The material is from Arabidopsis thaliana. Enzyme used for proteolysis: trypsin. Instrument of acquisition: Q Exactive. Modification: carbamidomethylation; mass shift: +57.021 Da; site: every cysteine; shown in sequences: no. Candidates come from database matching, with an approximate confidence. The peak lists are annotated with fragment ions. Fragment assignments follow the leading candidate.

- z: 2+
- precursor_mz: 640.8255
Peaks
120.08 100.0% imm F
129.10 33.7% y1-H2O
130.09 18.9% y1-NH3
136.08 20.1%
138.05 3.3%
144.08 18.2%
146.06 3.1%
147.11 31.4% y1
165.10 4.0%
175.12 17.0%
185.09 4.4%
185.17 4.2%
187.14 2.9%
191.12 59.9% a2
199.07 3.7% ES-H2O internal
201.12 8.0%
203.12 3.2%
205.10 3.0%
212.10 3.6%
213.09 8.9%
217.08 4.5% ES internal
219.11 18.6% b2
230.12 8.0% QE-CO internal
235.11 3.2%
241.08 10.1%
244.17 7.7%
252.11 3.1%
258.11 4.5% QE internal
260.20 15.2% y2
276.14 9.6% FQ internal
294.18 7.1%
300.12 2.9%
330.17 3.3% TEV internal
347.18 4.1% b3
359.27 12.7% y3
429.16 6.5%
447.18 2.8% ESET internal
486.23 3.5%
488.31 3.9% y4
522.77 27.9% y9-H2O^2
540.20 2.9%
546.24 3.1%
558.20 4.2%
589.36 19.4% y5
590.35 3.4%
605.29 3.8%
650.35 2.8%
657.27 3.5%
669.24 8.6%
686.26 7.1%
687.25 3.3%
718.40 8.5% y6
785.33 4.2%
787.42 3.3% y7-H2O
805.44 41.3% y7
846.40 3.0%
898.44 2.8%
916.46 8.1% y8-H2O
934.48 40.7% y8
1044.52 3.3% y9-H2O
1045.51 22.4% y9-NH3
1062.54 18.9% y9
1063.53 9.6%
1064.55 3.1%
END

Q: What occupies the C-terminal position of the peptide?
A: K, that is, lysine.

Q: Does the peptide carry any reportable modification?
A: The answer is no.

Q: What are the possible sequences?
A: AFQESETEVLK, probability 99%

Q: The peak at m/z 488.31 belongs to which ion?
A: You are looking at y4 at m/z 488.31, which corresponds to the last 4 residues (EVLK), charge 1+.

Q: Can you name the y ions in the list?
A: y1, y2, y3, y4, y5, y6, y7, y8 and y9.

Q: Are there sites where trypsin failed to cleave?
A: Count: 0.

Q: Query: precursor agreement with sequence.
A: From the calculated m/z, 640.8221, an error of +5.3 ppm follows.